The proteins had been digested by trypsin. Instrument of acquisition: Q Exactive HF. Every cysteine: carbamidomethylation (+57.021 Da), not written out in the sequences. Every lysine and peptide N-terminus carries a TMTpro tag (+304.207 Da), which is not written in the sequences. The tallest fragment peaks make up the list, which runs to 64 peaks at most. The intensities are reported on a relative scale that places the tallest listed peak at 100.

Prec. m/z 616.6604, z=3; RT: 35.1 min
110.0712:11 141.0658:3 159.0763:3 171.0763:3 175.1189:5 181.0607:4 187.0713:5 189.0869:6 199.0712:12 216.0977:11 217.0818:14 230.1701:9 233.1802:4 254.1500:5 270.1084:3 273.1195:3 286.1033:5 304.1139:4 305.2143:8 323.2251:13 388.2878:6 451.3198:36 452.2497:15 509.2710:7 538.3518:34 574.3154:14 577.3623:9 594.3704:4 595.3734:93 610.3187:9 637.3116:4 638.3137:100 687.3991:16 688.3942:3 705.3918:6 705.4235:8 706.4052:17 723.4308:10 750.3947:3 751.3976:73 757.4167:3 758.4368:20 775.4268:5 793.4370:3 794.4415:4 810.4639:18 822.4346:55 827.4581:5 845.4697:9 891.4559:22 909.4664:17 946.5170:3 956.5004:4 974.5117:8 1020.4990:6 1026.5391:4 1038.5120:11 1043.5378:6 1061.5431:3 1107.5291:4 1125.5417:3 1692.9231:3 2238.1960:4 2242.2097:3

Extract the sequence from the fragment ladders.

Precursor: m/z 616.6604; charge: 3+; neutral mass: 1846.959 Da.

y series (read from the C-terminus; start 19.018, water plus a proton):
y1 451.3198: +432.3020 = K(+304.21)
y2 538.3518: +87.0320 = S
y3 595.3734: +57.0216 = G
y4 723.4308: +128.0574 = Q
y5 810.4639: +87.0331 = S
y7 1026.5391: +216.0752 = possibly D + T, or E + S (order not shown)
Gap from the last y ion to MH+: 821.43 = a gap, left open

The b series goes from the N-terminus, and its starting value is a proton (1.007):
b1 452.2497: +451.2424 = M(+15.99) with the terminal +304.21
b2 509.2710: +57.0213 = G
b3 638.3137: +129.0427 = E
b4 751.3976: +113.0839 = L/I
b5 822.4346: +71.0370 = A
b6 909.4664: +87.0318 = S
b7 1038.5120: +129.0456 = E
b8 1125.5417: +87.0297 = S

M[+15.9949]GELASESQGSK matches; calculated mass 1846.959 Da. The steps do not tell L from I, so the letters chosen there are not shown by the ladders.

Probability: 0.99
Identified fragments:
int. AS-H2O	141.0658
int. AS	159.0763
int. GE	187.0713
int. SE-CO	189.0869
int. SE-H2O	199.0712
int. SQ	216.0977
int. SE	217.0818
int. SQG	273.1195
int. SES-H2O	286.1033
int. SES	304.1139
tag ion	305.2143
y1+	451.3198
b1+	452.2497
b2+	509.2710
y2+	538.3518
b3-CH4SO+	574.3154
y3-H2O+	577.3623
y3+	595.3734
a3+	610.3187
b3+	638.3137
b4-CH4SO+	687.3991
y4-H2O+	705.4235
y4-NH3+	706.4052
y4+	723.4308
b4+	751.3976
b5-CH4SO+	758.4368
y5-NH3+	793.4370
a5+	794.4415
y5+	810.4639
b5+	822.4346
b6-CH4SO+	845.4697
b6-H2O+	891.4559
b6+	909.4664
b7-CH4SO+	974.5117
b7-H2O+	1020.4990
y7+	1026.5391
b7+	1038.5120
b8-CH4SO+	1061.5431
b8-H2O+	1107.5291
b8+	1125.5417